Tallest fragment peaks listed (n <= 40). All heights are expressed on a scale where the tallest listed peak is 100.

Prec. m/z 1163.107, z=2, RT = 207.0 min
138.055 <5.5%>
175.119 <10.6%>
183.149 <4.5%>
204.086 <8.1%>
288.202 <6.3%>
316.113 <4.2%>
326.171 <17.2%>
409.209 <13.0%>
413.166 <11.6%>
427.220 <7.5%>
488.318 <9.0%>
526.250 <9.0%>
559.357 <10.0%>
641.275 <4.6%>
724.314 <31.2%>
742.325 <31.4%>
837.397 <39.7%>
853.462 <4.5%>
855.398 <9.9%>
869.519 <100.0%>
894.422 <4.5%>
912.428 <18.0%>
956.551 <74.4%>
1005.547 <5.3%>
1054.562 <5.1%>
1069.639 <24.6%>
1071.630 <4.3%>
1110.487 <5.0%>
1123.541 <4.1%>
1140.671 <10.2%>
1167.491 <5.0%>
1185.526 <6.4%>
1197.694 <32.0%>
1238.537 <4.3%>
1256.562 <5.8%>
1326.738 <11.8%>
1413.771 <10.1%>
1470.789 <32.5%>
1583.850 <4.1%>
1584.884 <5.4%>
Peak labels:
y1+ +R 175.12
y2+ +L 288.20
y4+ +SL 488.32
y5+ +A 559.36
y9+ 869.52
y10+ +S 956.55
y11+ +L 1069.64
y12+ +A 1140.67
y13+ +G 1197.69
y14+ +E 1326.74
y15+ +S 1413.77
y16+ +G 1470.79
y21++ 1005.55
b3+ +[Acetyl]-ASD 316.11
b4+ +P 413.17
b5+ +L 526.25
b6+ +D 641.28
b7+ +T 742.33
b9+ +LG 912.43
b12+ +SEG 1185.53
b13+ +A 1256.56
b7-H2O+ 724.31
b8-H2O+ 837.40
b9-H2O+ 894.42
b11-H2O+ 1110.49
int. DPL 326.17
int. PLDT 427.22
Peptide candidates:
1) [Acetyl]-ASDPLDTLGSEGALSPGGVASLLR, very strong, 99%
PTMs: acetylation on the N-terminus
Formula: C99H165N27O37
Theoretical neutral mass: 2324.1860 Da
Cleavages seen: 17 of 23
Measured neutral mass: 2324.199 Da
Residues whose order the peaks leave open: A1-D3, P16-V19, S21-L22

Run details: The biological material was derived from Homo sapiens. Experimental condition: material: FFPE prostate tissue; extract: whole cell protein extract; method: super-SILAC spike-in, SAX fractionation, Q Exactive. The peptide ions were fragmented by HCD.